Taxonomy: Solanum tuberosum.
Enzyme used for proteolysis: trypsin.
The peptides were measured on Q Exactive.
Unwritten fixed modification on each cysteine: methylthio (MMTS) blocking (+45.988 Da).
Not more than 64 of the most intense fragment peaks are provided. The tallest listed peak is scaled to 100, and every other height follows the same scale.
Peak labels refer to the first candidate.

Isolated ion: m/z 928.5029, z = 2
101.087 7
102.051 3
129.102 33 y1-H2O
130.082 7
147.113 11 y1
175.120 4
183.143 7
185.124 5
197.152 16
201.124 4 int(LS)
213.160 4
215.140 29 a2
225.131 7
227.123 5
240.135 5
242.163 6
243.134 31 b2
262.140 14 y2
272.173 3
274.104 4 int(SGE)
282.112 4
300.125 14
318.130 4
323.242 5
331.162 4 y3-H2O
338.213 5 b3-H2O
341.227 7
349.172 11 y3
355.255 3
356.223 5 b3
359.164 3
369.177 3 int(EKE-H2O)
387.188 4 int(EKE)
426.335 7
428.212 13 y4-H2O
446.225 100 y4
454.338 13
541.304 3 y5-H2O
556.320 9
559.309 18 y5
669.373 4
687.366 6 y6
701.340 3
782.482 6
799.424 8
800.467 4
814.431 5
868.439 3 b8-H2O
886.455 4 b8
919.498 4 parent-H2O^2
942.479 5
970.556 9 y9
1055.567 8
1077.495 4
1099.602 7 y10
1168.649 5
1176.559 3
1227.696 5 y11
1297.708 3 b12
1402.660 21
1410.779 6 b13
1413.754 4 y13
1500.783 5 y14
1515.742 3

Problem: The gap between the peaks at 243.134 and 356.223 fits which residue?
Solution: The two peaks differ by 113.089; this matches leucine or isoleucine (L/I), residue mass 113.084.

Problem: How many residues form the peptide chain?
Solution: A total of 17 residues.

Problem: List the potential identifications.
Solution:
- ELLSGEKEGLLQLPSDK - 99%

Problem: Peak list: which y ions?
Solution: y1, y2, y3, y4, y5, y6, y9, y10, y11, y13 and y14.

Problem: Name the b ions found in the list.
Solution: b2, b3, b8, b12 and b13.

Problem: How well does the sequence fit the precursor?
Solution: The theoretical m/z is 928.5042, which gives an error of -1.4 ppm.

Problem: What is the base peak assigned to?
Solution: m/z 446.225: y4, the last 4 residues (PSDK), charge 1+.